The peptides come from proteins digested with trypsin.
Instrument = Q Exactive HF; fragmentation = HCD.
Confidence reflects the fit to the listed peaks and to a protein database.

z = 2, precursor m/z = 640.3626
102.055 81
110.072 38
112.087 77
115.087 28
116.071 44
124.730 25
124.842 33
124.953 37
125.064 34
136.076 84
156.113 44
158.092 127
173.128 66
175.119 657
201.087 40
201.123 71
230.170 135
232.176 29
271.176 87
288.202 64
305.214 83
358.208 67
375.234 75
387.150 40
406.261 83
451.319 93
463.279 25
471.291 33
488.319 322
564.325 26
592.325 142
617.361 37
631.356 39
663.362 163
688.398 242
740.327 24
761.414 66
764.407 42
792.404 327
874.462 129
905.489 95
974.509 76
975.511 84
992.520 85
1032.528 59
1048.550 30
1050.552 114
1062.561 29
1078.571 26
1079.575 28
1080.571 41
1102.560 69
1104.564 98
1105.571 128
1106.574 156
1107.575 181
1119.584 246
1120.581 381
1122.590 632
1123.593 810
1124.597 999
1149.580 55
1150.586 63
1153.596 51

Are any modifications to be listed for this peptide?
Yes, the peptide is modified: a TMTpro tag on the N-terminus.

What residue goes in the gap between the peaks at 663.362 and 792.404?
The gap equals 129.042 and corresponds to glutamate (E), which has a residue mass of 129.043.

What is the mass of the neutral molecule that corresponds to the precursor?
With 1.00728 as the proton mass, (m/z − 1.00728) × 2 = 1278.711 Da.

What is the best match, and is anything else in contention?
(tmtpro)-TGEAELSLR
Reliability: 99%

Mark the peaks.
175.12: y1+ | 792.40: b5+ | 488.32: y4+ | 688.40: y6+ | 663.36: b4+ | 592.33: b3+ | 874.46: y8+ | 158.09: y1-NH3+ | 905.49: b6+ | 271.18: y2-NH3+ | 992.52: b7+ | 975.51: b7-H2O+ iso1 | 305.21: cleaved tag | 406.26: b1+ | 102.06: E immonium | 112.09: R-NH3 immonium | 974.51: b7-H2O+ | 375.23: y3+ | 358.21: y3-NH3+ | 288.20: y2+ | 764.41: a5+ | 387.15: int GEAE | 631.36: prec-H2O++ | 617.36: y5+ | 471.29: y4-NH3+ | 564.33: a3+ | 463.28: b2+

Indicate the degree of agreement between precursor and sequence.
Theoretical m/z = 640.3625, thus error = +0.2 ppm.